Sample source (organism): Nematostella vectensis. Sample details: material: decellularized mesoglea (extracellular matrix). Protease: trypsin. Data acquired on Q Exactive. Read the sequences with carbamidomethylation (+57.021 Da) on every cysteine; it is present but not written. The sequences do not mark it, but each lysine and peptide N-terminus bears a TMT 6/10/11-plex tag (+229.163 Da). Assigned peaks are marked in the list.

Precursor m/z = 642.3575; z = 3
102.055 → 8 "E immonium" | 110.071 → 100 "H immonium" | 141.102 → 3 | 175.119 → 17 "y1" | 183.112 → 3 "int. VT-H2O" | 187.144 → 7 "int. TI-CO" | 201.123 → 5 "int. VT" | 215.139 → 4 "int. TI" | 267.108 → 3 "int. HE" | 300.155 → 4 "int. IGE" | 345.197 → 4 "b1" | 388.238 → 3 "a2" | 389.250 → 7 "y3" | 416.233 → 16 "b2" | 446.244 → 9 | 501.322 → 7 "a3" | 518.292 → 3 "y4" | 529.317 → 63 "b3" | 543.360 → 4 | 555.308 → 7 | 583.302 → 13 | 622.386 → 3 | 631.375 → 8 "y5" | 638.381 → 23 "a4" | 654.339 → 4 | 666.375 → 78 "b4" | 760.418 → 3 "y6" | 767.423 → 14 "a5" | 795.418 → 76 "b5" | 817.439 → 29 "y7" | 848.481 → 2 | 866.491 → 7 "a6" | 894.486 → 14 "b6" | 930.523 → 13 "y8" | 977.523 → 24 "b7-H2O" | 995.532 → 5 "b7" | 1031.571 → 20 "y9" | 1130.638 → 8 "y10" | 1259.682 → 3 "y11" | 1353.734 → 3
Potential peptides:
#1 DALHEVTIGELETIR - 0.99
Theoretical neutral mass: 1924.0468 Da | Error: +2.0 ppm | Intensity explained: 92% | Cleavages seen: 13 of 14 | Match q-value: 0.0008 | Protein: DnaJ homolog subfamily C member 11 (NEMVEDRAFT_v1g193264, A7ST81) | Observed mass: 1924.051 Da | Residues whose order the peaks leave open: T13-I14